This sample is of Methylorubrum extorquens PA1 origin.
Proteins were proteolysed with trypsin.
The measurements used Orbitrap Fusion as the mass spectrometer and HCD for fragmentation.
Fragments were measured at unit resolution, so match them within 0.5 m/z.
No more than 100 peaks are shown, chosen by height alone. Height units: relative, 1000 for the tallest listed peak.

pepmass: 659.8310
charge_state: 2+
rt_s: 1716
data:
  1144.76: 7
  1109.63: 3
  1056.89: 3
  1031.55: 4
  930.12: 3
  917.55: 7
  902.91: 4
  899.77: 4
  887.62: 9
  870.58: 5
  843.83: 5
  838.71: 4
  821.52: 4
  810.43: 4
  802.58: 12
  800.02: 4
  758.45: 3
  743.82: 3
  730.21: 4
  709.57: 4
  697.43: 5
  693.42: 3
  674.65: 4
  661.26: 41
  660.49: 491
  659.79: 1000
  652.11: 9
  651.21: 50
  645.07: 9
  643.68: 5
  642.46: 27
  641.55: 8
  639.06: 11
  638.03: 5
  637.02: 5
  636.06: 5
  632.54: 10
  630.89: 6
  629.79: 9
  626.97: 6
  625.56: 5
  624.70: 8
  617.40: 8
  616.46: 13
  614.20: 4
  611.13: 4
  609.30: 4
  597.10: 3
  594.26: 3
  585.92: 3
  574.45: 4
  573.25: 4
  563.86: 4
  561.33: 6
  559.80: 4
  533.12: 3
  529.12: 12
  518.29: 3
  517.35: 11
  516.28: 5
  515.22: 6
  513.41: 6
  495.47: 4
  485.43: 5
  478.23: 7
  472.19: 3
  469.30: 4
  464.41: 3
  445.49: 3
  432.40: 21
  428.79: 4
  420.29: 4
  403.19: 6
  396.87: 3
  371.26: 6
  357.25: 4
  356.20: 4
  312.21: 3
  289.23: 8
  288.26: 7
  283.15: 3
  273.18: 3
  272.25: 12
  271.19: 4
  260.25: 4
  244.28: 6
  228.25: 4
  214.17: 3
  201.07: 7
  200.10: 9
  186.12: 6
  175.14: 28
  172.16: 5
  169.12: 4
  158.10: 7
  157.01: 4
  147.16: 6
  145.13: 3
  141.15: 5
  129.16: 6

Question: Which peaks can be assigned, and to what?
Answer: 175.14: y1; 288.26: y2; 432.40: y4; 561.33: y5; 674.65: y6; 802.58: y7; 917.55: y8; 517.35: b4; 758.45: b6; 887.62: b7; 1031.55: b9; 1144.76: b10; 228.25: b2-H2O; 870.58: b7-NH3; 651.21: parent-H2O++; 518.29: b4 M+1

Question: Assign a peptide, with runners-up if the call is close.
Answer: MNRDQIEGSLR, probability 99%

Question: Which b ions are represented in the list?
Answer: b4, b6, b7, b9 and b10.

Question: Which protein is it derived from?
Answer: CsbD family protein (BK022_12060, A0A1S1P5S2), residues 1 to 11.

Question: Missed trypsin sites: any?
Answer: No cut occurred after R3, so the count is 1.

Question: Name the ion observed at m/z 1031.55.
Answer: m/z 1031.55, ion b9, the first 9 residues (MNRDQIEGS), charge 1+.